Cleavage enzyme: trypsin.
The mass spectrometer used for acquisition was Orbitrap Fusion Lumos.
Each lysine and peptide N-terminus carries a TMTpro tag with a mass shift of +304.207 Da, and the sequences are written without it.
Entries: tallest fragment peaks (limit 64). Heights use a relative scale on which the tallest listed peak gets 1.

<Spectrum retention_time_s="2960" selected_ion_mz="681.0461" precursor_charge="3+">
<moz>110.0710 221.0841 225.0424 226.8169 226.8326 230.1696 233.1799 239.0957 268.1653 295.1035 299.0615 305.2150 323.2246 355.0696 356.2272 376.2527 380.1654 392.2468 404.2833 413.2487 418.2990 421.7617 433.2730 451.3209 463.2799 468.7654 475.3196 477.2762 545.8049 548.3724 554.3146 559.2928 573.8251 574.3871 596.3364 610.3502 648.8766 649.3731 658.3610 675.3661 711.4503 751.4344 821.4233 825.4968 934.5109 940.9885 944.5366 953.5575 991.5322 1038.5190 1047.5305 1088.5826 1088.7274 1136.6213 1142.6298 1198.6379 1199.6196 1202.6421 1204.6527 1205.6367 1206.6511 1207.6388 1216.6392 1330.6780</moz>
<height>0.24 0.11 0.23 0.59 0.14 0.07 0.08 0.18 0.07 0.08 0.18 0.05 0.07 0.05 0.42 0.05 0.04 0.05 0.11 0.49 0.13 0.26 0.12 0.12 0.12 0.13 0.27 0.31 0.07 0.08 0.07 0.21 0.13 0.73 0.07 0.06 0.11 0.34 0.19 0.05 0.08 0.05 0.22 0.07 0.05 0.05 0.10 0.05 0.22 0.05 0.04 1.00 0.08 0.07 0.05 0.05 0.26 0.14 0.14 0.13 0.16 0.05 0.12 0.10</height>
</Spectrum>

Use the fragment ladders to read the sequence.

With m/z 681.0461 and charge 3+, the precursor has a neutral mass of 2040.116 Da.

We read the y series from the C-terminus, starting from water plus a proton (19.018):
y(n) 559.2928: +540.2750 = a stretch of undetermined residues
y(n) 658.3610: +99.0682 = V
y(n) 821.4233: +163.0623 = Y
y(n) 934.5109: +113.0876 = L/I
y(n) 991.5322: +57.0213 = G
y(n) 1088.5826: +97.0504 = P
y(n) 1216.6392: +128.0566 = Q
y(n) 1330.6780: +114.0388 = N
MH+ minus the last y ion: 710.45 = a stretch of undetermined residues

Stepping through the b ions from the N-terminus, beginning from a proton (1.007):
b1 404.2833: +403.2760 = V with the terminal +304.21
b2 475.3196: +71.0363 = A
b3 574.3871: +99.0675 = V
b4 711.4503: +137.0632 = H
b5 825.4968: +114.0465 = N
b6 953.5575: +128.0607 = Q

Partial sequence: VAVHNQPGLYV[540.2750 Da]. L is written for L/I.

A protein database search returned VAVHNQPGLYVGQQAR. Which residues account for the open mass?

The gap of 540.2750 is GQQAR, calculated 540.277.
Peptide mass: 2040.119 Da (calculated).

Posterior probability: 99%
Explained peaks: y5 559.29 | y6 658.36 | y7 821.42 | y8 934.51 | y9 991.53 | y10 1088.58 | y11 1216.64 | y12 1330.68 | b1 404.28 | b2 475.32 | b3 574.39 | b4 711.45 | b4^2 356.23 | b5 825.50 | b5^2 413.25 | b6 953.56 | b6^2 477.28 | b8^2 554.31 | y11-17 1199.62 | b6-17^2 468.77 | b8-17^2 545.80 | precursor-17^3 675.37 | internal PGL 268.17 | internal HNQ 380.17 | imm. H 110.07 | intact tag 305.22